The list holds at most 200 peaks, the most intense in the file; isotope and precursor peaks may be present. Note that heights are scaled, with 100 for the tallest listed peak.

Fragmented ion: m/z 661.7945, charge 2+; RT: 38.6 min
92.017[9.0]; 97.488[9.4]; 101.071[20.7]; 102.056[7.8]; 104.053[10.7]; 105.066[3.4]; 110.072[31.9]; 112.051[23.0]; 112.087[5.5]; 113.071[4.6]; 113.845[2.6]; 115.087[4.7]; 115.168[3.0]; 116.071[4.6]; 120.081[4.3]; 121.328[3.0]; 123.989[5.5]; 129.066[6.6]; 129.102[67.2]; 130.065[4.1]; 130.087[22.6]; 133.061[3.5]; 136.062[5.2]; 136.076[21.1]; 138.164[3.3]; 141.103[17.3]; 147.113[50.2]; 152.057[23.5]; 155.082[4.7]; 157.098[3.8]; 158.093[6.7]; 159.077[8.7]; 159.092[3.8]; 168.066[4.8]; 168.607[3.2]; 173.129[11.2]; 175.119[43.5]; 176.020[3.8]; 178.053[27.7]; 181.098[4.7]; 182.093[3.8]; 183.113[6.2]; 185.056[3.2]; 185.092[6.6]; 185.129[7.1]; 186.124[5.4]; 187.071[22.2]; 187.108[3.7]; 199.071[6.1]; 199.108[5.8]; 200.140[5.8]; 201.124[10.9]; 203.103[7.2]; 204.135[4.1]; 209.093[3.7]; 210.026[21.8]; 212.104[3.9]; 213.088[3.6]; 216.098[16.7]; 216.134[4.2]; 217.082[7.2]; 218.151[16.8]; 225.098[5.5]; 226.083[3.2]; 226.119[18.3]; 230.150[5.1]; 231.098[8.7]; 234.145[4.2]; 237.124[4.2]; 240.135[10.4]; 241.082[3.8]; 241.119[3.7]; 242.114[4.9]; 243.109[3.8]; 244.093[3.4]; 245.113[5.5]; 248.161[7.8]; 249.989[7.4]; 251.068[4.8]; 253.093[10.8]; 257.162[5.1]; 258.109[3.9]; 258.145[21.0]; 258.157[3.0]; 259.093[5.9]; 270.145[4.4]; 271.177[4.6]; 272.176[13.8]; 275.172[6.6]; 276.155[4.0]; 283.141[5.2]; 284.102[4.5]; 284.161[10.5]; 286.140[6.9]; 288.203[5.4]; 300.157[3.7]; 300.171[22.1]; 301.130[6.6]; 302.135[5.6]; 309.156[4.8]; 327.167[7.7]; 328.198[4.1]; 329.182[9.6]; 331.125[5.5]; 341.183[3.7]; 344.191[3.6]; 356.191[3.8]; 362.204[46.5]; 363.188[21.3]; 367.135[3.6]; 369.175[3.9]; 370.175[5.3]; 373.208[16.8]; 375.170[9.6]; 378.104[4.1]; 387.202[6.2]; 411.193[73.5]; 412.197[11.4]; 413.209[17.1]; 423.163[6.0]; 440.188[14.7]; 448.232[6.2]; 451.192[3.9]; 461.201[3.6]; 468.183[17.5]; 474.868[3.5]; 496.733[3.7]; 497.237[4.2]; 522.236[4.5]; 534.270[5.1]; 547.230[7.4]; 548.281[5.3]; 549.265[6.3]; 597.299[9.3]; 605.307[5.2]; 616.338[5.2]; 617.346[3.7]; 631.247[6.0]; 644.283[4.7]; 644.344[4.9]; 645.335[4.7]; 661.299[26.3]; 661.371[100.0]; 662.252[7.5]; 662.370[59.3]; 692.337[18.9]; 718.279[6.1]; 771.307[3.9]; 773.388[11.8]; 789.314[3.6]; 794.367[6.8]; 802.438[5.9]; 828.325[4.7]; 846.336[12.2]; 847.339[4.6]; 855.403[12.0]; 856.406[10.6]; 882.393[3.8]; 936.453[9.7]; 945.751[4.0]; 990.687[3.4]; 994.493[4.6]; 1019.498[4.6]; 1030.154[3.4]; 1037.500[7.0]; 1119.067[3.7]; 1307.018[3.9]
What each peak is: 101.071 = immonium Q; 104.053 = immonium M; 110.072 = immonium H; 129.102 = y1-H2O; 130.087 = y1-NH3; 136.076 = immonium Y; 147.113 = y1; 199.071 = b2-NH3; 200.140 = y2-H2O; 201.124 = y2-NH3; 216.098 = b2; 218.151 = y2; 328.198 = y3-H2O; 329.182 = y3-NH3; 331.125 = b3; 367.135 = int NDH; 440.188 = a4; 468.183 = b4; 496.733 = y9++; 497.237 = y9++ isotope; 534.270 = y5; 605.307 = y6; 631.247 = b5; 692.337 = y7; 718.279 = b6; 771.307 = b7-H2O; 789.314 = b7; 828.325 = b8-H2O; 846.336 = b8; 847.339 = b8 isotope; 855.403 = y8; 856.406 = y8 isotope
Best match: TNDHYSAGMQAK
Estimated confidence: 99%
Alternatives: nothing close
Modified residues: none; Formula: C54H83N17O20S; Matched intensity: 26%

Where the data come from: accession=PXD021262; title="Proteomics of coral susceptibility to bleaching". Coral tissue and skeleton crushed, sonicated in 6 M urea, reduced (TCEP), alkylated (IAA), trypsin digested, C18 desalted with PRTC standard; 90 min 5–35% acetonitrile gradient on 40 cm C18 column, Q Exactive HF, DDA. The sample: organism: Montipora capitata; material: coral tissue and skeletal matrix. The peptides come from proteins digested with trypsin. The data were collected using HCD fragmentation.